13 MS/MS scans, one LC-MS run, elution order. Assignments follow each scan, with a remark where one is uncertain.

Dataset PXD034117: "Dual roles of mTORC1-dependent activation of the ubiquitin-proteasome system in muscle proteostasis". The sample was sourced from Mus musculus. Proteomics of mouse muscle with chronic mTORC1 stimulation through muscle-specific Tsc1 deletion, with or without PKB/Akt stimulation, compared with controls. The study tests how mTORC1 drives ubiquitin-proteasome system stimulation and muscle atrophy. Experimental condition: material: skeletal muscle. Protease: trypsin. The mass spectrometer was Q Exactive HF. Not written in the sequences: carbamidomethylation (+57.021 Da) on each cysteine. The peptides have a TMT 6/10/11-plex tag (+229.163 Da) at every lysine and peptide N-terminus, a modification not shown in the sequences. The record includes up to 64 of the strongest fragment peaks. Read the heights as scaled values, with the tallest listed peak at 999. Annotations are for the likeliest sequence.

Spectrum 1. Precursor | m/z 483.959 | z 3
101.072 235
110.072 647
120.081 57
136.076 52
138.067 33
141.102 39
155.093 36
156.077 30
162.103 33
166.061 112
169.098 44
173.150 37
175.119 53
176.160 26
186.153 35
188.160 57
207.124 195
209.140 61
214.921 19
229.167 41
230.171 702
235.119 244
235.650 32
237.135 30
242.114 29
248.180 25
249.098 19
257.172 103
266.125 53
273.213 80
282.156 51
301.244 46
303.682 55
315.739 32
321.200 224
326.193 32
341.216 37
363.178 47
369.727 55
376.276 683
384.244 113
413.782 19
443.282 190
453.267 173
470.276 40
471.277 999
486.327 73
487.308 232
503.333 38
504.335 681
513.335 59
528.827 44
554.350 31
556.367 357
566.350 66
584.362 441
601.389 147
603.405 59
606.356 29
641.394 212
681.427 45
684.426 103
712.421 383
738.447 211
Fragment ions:
| m/z | ion |
|---|---|
| 376.276 | y1 +K |
| 504.335 | y2 +Q |
| 641.394 | y3 +H |
| 321.200 | y3(2+) |
| 738.447 | y4 +P |
| 369.727 | y4(2+) |
| 384.244 | b2 +PG |
| 471.277 | b3 +S |
| 584.362 | b4 +I |
| 712.421 | b5 +Q |
| 486.327 | y2-H2O |
| 487.308 | y2-NH3 |
| 453.267 | b3-H2O |
| 566.350 | b4-H2O |
| 443.282 | a3 |
| 556.367 | a4 |
| 684.426 | a5 |
| 207.124 | PH-CO internal |
| 235.119 | PH internal |
| 266.125 | HQ internal |
| 363.178 | QPH internal |
| 101.072 | Q immonium |
| 110.072 | H immonium |
| 230.171 | whole tag |
Putative peptide: PGSIQPHQK 99%
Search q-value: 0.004

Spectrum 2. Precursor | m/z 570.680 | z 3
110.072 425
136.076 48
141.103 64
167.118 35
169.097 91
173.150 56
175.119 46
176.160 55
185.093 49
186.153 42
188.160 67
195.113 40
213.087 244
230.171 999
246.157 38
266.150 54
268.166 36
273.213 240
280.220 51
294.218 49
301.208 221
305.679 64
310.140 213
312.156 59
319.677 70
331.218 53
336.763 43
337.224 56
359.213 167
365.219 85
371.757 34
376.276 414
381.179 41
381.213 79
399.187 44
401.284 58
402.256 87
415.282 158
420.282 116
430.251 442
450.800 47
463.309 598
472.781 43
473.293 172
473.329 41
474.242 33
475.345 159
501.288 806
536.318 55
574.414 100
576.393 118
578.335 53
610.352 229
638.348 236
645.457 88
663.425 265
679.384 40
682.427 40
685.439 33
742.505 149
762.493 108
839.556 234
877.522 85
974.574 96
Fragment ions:
| m/z | ion |
|---|---|
| 376.276 | y1 +K |
| 463.309 | y2 +S |
| 578.335 | y3 +N[+0.9840] |
| 679.384 | y4 +T |
| 294.218 | b1(2+) +K |
| 415.282 | b3(2+) +LE |
| 450.800 | b4(2+) +A |
| 230.171 | whole tag |
Putative peptide: KLEAMTN[+0.9840]SK 85%
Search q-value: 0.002

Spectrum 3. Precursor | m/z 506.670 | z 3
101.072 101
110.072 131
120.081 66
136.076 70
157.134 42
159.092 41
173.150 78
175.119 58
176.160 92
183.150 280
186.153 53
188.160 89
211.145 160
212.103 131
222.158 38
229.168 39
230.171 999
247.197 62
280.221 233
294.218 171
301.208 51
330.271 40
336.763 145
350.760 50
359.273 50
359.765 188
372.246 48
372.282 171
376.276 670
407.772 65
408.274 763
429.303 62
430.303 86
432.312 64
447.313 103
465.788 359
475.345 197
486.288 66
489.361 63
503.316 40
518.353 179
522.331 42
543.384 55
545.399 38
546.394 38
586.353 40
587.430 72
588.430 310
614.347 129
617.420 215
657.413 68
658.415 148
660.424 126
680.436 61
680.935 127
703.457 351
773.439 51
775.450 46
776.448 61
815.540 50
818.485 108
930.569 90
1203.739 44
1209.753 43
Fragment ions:
| m/z | ion |
|---|---|
| 376.276 | y1 +K |
| 475.345 | y2 +V |
| 588.430 | y3 +L |
| 703.457 | y4 +D |
| 818.485 | y5 +N[+0.9840] |
| 587.430 | b1 +K |
| 294.218 | b1(2+) |
| 350.760 | b2(2+) +L |
| 815.540 | b3 +N[+0.9840] |
| 408.274 | b3(2+) |
| 930.569 | b4 +D |
| 465.788 | b4(2+) |
| 522.331 | b5(2+) +L |
| 230.171 | whole tag |
Putative peptide: KLN[+0.9840]DLVK 99%
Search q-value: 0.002

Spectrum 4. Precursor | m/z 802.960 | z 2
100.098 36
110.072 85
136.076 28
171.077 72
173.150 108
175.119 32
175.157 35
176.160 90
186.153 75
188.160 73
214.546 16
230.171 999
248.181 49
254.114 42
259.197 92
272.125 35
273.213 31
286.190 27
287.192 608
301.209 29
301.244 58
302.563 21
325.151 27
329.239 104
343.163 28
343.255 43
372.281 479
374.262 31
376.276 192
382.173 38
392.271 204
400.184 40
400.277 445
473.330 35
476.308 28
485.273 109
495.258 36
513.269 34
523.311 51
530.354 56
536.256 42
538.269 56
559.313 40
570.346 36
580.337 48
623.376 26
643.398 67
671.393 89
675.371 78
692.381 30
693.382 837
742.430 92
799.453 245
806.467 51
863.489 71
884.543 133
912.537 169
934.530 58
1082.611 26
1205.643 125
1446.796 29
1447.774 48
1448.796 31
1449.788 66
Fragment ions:
| m/z | ion |
|---|---|
| 376.276 | y1 +K |
| 523.311 | y2 +M[+15.9949] |
| 580.337 | y3 +G |
| 693.382 | y4 +P[+15.9949] |
| 806.467 | y5 +L |
| 863.489 | y6 +G |
| 934.530 | y7 +A |
| 1205.643 | y10 +P[+15.9949]GT |
| 287.192 | b1 +G |
| 400.277 | b2 +L |
| 570.346 | b4 +P[+15.9949]G |
| 671.393 | b5 +T |
| 742.430 | b6 +A |
| 799.453 | b7 +G |
| 912.537 | b8 +L |
| 1082.611 | b10 +P[+15.9949]G |
| 675.371 | y4-H2O |
| 259.197 | a1 |
| 372.281 | a2 |
| 643.398 | a5 |
| 884.543 | a8 |
| 171.077 | P[+15.9949]G internal |
| 254.114 | P[+15.9949]GT-H2O internal |
| 272.125 | P[+15.9949]GT internal |
| 343.163 | P[+15.9949]GTA internal |
| 400.184 | P[+15.9949]GTAG internal |
| 513.269 | P[+15.9949]GTAGL internal |
| 230.171 | whole tag |
Putative peptide: GLP[+15.9949]GTAGLP[+15.9949]GM[+15.9949]K 75%

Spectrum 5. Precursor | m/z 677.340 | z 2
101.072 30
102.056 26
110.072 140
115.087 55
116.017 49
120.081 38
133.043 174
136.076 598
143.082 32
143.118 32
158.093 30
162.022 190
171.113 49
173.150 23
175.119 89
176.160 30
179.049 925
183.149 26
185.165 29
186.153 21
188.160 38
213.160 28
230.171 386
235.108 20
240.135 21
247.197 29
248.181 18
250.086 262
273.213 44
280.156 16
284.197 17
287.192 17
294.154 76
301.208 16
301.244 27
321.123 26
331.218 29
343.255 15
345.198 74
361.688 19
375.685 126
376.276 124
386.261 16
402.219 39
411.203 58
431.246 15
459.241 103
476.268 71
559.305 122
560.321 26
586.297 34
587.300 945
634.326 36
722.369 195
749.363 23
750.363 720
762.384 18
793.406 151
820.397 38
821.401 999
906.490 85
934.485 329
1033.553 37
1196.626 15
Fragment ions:
| m/z | ion |
|---|---|
| 179.049 | y1 +C |
| 250.086 | y2 +A |
| 321.123 | y3 +A |
| 345.198 | b1 +D |
| 402.219 | b2 +G |
| 459.241 | b3 +G |
| 587.300 | b4 +Q |
| 750.363 | b5 +Y |
| 821.401 | b6 +A |
| 934.485 | b7 +L |
| 1033.553 | b8 +V |
| 431.246 | a3 |
| 559.305 | a4 |
| 722.369 | a5 |
| 793.406 | a6 |
| 906.490 | a7 |
| 115.087 | AA-CO internal |
| 143.082 | AA internal |
| 143.118 | VA-CO internal |
| 171.113 | VA internal |
| 185.165 | LV-CO internal |
| 213.160 | LV internal |
| 235.108 | YA internal |
| 284.197 | ALV internal |
| 101.072 | Q immonium |
| 133.043 | C(cam) immonium |
| 136.076 | Y immonium |
| 230.171 | whole tag |
Putative peptide: DGGQYALVAAC 99%
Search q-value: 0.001

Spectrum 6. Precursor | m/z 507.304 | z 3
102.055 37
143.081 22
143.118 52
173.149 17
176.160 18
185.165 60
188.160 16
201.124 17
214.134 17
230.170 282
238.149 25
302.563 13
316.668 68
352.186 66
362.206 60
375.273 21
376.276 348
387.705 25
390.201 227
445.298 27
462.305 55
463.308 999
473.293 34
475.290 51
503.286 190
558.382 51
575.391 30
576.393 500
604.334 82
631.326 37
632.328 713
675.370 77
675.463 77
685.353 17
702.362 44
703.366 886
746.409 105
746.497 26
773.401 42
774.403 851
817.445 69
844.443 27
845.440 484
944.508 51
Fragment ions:
| m/z | ion |
|---|---|
| 376.276 | y1 +K |
| 463.308 | y2 +S |
| 576.393 | y3 +L |
| 675.463 | y4 +V |
| 746.497 | y5 +A |
| 390.201 | b1 +C |
| 503.286 | b2 +L |
| 632.328 | b3 +E |
| 703.366 | b4 +A |
| 774.403 | b5 +A |
| 845.440 | b6 +A |
| 944.508 | b7 +V |
| 445.298 | y2-H2O |
| 558.382 | y3-H2O |
| 685.353 | b4-H2O |
| 362.206 | a1 |
| 475.290 | a2 |
| 604.334 | a3 |
| 675.370 | a4 |
| 746.409 | a5 |
| 817.445 | a6 |
| 143.081 | AA internal |
| 201.124 | LS internal |
| 102.055 | E immonium |
| 230.170 | whole tag |
Putative peptide: CLEAAAVLSK 99%
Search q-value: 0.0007

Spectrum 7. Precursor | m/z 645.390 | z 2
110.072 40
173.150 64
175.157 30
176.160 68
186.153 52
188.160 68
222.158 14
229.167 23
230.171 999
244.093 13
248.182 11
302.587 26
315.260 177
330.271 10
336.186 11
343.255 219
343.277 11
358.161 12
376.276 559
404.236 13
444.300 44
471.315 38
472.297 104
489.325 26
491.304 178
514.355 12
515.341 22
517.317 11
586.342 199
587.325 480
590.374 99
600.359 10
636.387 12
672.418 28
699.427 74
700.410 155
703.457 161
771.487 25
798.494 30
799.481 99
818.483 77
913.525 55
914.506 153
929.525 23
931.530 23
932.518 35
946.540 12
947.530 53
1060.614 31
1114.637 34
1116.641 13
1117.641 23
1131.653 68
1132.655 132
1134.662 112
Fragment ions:
| m/z | ion |
|---|---|
| 376.276 | y1 +K |
| 491.304 | y2 +D |
| 590.374 | y3 +V |
| 703.457 | y4 +L |
| 818.483 | y5 +D |
| 947.530 | y6 +Q[+0.9840] |
| 343.255 | b1 +L |
| 472.297 | b2 +Q[+0.9840] |
| 587.325 | b3 +D |
| 700.410 | b4 +L |
| 799.481 | b5 +V |
| 914.506 | b6 +D |
| 929.525 | y6-H2O |
| 315.260 | a1 |
| 444.300 | a2 |
| 672.418 | a4 |
| 771.487 | a5 |
| 636.387 | precursor-H2O(2+) |
| 358.161 | Q[+0.9840]DL internal |
| 230.171 | whole tag |
Putative peptide: LQ[+0.9840]DLVDK 99%
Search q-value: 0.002

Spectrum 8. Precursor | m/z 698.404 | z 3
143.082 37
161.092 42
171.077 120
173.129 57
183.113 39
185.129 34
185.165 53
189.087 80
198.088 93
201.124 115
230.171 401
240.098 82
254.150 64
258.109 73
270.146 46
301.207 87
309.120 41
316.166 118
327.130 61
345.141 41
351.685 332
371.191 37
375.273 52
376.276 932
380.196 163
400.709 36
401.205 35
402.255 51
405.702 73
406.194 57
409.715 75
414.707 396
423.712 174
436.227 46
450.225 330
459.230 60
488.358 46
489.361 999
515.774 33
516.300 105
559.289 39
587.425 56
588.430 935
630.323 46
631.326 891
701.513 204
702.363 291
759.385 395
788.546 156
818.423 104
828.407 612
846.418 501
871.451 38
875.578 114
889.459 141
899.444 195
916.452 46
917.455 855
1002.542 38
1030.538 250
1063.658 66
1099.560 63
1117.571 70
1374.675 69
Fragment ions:
| m/z | ion |
|---|---|
| 376.276 | y1 +K |
| 489.361 | y2 +L |
| 846.418 | b5 |
| 917.455 | b6 +A |
| 1030.538 | b7 +I |
| 828.407 | b5-H2O |
| 899.444 | b6-H2O |
| 818.423 | a5 |
| 889.459 | a6 |
| 1002.542 | a7 |
| 230.171 | whole tag |
Putative peptide: EEWATAIQTVADGLK selected as M+3 65%

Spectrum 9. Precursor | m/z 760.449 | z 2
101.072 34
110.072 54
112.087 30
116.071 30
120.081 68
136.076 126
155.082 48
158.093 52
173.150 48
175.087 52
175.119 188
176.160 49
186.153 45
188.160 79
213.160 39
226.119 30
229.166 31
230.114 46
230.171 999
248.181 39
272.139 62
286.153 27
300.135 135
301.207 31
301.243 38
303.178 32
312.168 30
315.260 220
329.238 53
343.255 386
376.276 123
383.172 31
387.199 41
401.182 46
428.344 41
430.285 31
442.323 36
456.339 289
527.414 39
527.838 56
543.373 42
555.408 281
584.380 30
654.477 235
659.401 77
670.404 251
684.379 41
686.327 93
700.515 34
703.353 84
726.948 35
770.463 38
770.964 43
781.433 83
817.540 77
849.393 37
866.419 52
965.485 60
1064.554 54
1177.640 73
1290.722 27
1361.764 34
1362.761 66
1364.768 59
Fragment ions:
| m/z | ion |
|---|---|
| 175.119 | y1 +R |
| 303.178 | y2 +Q |
| 703.353 | y5 +PW[+15.9949]T |
| 866.419 | y6 +Y |
| 965.485 | y7 +V |
| 1064.554 | y8 +V |
| 1177.640 | y9 +L |
| 343.255 | b1 +L |
| 456.339 | b2 +L |
| 555.408 | b3 +V |
| 654.477 | b4 +V |
| 817.540 | b5 +Y |
| 158.093 | y1-NH3 |
| 286.153 | y2-NH3 |
| 387.199 | y3-NH3 |
| 686.327 | y5-NH3 |
| 849.393 | y6-NH3 |
| 315.260 | a1 |
| 428.344 | a2 |
| 527.414 | a3 |
| 213.160 | LV internal |
| 230.114 | TQ internal |
| 272.139 | PW[+15.9949]-CO internal |
| 300.135 | PW[+15.9949] internal |
| 383.172 | PW[+15.9949]T-H2O internal |
| 401.182 | PW[+15.9949]T internal |
| 101.072 | Q immonium |
| 112.087 | R-NH3 immonium |
| 136.076 | Y immonium |
| 230.171 | whole tag |
Putative peptide: LLVVYPW[+15.9949]TQR 50%; or LLVVYP[+15.9949]WTQR 25%

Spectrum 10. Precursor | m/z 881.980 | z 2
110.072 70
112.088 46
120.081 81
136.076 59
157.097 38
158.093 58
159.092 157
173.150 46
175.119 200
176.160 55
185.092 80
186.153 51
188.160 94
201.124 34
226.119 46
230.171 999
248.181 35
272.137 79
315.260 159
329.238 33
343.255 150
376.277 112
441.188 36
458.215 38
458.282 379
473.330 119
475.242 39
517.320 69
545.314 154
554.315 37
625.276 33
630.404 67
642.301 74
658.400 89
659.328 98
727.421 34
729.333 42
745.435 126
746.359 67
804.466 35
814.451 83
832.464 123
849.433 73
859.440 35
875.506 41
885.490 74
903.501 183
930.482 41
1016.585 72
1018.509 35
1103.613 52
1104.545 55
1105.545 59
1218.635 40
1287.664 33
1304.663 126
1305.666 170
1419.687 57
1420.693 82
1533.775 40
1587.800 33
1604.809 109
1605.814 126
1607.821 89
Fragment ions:
| m/z | ion |
|---|---|
| 175.119 | y1 +R |
| 475.242 | y3 +WN |
| 659.328 | y5 +PS |
| 746.359 | y6 +S |
| 859.440 | y7 +I |
| 930.482 | y8 +A |
| 1104.545 | y10 +SS |
| 1304.663 | y12 +SL |
| 1419.687 | y13 +D |
| 343.255 | b1 +L |
| 458.282 | b2 +D |
| 545.314 | b3 +S |
| 658.400 | b4 +L |
| 745.435 | b5 +S |
| 832.464 | b6 +S |
| 903.501 | b7 +A |
| 1016.585 | b8 +I |
| 1103.613 | b9 +S |
| 158.093 | y1-NH3 |
| 272.137 | y2-NH3 |
| 458.215 | y3-NH3 |
| 642.301 | y5-NH3 |
| 729.333 | y6-NH3 |
| 727.421 | b5-H2O |
| 814.451 | b6-H2O |
| 885.490 | b7-H2O |
| 315.260 | a1 |
| 517.320 | a3 |
| 630.404 | a4 |
| 804.466 | a6 |
| 875.506 | a7 |
| 157.097 | SP-CO internal |
| 185.092 | SP internal |
| 201.124 | SL internal |
| 112.088 | R-NH3 immonium |
| 159.092 | W immonium |
| 230.171 | whole tag |
| 1105.545 | y10 M+1 |
| 1305.666 | y12 M+1 |
| 1420.693 | y13 M+1 |
Putative peptide: LDSLSSAISPSWNR selected as M+1 99%
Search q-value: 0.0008

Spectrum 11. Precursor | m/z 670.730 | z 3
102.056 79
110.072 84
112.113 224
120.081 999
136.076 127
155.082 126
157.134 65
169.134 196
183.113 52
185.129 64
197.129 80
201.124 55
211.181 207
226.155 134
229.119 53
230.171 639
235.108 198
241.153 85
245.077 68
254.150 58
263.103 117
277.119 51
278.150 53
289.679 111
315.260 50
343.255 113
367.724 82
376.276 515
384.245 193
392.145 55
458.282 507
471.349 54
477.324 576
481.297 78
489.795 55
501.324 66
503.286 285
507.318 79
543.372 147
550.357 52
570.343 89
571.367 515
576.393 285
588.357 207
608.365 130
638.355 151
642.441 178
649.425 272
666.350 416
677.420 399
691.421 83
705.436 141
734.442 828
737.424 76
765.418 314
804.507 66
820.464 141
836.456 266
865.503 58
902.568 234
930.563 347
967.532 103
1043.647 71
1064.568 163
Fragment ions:
| m/z | ion |
|---|---|
| 376.276 | y1 +K |
| 477.324 | y2 +T |
| 576.393 | y3 +V |
| 705.436 | y4 +E |
| 820.464 | y5 +D |
| 967.532 | y6 +F |
| 384.245 | b2 +PG |
| 481.297 | b3 +P |
| 677.420 | b5 +PV |
| 734.442 | b6 +G |
| 930.563 | b8 +PV |
| 1043.647 | b9 +I |
| 649.425 | a5 |
| 902.568 | a8 |
| 254.150 | PVG internal |
| 392.145 | FDE internal |
| 102.056 | E immonium |
| 120.081 | F immonium |
| 230.171 | whole tag |
Putative peptide: PGPPVGPVIFDEVTK 99%
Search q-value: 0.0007

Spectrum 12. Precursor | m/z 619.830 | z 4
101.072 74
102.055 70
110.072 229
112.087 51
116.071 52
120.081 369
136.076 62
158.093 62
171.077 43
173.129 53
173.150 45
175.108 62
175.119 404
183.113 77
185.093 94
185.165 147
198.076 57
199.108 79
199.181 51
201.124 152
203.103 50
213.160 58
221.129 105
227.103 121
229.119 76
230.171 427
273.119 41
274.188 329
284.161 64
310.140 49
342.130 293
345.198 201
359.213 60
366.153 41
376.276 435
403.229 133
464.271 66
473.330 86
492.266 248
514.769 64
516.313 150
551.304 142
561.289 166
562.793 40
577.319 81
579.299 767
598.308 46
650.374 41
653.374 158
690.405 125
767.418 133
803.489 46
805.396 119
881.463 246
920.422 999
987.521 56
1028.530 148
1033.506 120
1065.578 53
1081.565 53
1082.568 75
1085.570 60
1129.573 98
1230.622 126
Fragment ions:
| m/z | ion |
|---|---|
| 175.119 | y1 +R |
| 274.188 | y2 +V |
| 403.229 | y3 +E |
| 516.313 | y4 +I |
| 653.374 | y5 +H |
| 767.418 | y6 +N |
| 881.463 | y7 +N |
| 1028.530 | y8 +F |
| 514.769 | y8(2+) |
| 1129.573 | y9 +T |
| 1230.622 | y10 +T |
| 345.198 | b1 +D |
| 492.266 | b2 +F |
| 579.299 | b3 +S |
| 805.396 | b5 +PE |
| 920.422 | b6 +D |
| 1033.506 | b7 +I |
| 158.093 | y1-NH3 |
| 561.289 | b3-H2O |
| 464.271 | a2 |
| 551.304 | a3 |
| 173.129 | VT-CO internal |
| 175.108 | TT-CO internal |
| 183.113 | VT-H2O internal |
| 185.093 | SP internal |
| 185.165 | IV-CO internal |
| 199.108 | PE-CO internal |
| 201.124 | VT internal |
| 203.103 | TT internal |
| 213.160 | IV internal |
| 227.103 | PE internal |
| 229.119 | DI internal |
| 342.130 | PED internal |
| 366.153 | NNH internal |
| 102.055 | E immonium |
| 110.072 | H immonium |
| 112.087 | R-NH3 immonium |
| 120.081 | F immonium |
| 230.171 | whole tag |
Putative peptide: DFSPEDIIVTTFNNHIEVR selected as M+1 99%
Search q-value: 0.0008

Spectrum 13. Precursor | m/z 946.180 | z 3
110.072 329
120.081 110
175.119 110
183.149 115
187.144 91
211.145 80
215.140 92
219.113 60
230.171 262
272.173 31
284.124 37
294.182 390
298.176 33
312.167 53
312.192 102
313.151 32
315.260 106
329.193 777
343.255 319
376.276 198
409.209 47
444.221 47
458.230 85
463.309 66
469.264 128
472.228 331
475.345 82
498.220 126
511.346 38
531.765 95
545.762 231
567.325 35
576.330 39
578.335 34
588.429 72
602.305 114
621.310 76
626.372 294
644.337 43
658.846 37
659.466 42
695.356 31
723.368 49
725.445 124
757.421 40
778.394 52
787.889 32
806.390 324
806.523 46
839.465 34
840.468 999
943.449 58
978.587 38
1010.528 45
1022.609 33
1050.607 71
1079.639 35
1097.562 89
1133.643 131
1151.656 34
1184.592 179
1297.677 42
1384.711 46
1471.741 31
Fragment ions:
| m/z | ion |
|---|---|
| 175.119 | y1 +R |
| 272.173 | y2 +P |
| 329.193 | y3 +G |
| 1010.528 | y10 |
| 1097.562 | y11 +S |
| 1184.592 | y12 +S |
| 1297.677 | y13 +L |
| 1384.711 | y14 +S |
| 1471.741 | y15 +S |
| 343.255 | b1 +I |
| 511.346 | b3 +PA |
| 626.372 | b4 +D |
| 725.445 | b5 +V |
| 840.468 | b6 +D |
| 1050.607 | b8 +PL |
| 1151.656 | b9 +T |
| 312.167 | y3-NH3 |
| 1133.643 | b9-H2O |
| 315.260 | a1 |
| 1022.609 | a8 |
| 183.149 | PL-CO internal |
| 187.144 | LT-CO internal |
| 211.145 | PL internal |
| 215.140 | LT internal |
| 284.124 | PAD internal |
| 294.182 | PLT-H2O internal |
| 312.192 | PLT internal |
| 498.220 | PADVD internal |
| 230.171 | whole tag |
Putative peptide: IPADVDPLTITSSLSSDGVLTVN[-17.0265]GPR 65%